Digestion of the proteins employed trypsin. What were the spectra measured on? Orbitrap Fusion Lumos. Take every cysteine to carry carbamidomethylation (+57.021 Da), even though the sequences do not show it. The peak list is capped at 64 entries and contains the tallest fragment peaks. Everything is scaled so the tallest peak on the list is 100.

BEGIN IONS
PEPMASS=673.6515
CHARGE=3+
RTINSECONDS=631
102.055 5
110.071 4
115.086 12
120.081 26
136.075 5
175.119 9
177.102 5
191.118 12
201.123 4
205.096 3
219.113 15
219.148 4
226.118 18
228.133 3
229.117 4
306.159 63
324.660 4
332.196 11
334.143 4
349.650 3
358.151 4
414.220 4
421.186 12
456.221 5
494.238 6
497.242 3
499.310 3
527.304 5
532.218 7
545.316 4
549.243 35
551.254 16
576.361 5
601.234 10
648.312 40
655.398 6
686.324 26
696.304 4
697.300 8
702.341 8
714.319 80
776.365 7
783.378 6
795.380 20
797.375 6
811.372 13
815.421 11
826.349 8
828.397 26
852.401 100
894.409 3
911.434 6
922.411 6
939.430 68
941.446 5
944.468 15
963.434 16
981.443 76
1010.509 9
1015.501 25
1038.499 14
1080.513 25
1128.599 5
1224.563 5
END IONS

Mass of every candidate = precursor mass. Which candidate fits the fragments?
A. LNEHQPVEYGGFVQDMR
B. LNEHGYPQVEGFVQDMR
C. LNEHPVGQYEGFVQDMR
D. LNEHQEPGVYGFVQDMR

Answer: B
Ion matches (b and y): 12 for A, 19 for B, 14 for C and 12 for D.

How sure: 0.99
Fragment annotation: 852.40 is y7, 714.32 is b6, 981.44 is y8, 939.43 is b8, 306.16 is y2, 648.31 is y5, 549.24 is y4, 686.32 is b12²⁺, 120.08 is imm. F, 1080.51 is y9, 795.38 is y6, 226.12 is internal-PQ, 551.25 is b5, 963.43 is y8-H2O, 1038.50 is b9, 811.37 is b7, 421.19 is y3, 175.12 is y1, 1010.51 is a9, 532.22 is y4-NH3, 494.24 is b4, 911.43 is a8, 922.41 is b8-NH3, 783.38 is a7, 102.06 is imm. E, 1224.56 is b11, 177.10 is internal-GF-CO, 136.08 is imm. Y, 358.15 is internal-HGY, 110.07 is imm. H, 201.12 is internal-VE-CO, 229.12 is internal-VE, 324.66 is y5²⁺, 696.30 is b6-H2O, 228.13 is b2, 205.10 is internal-GF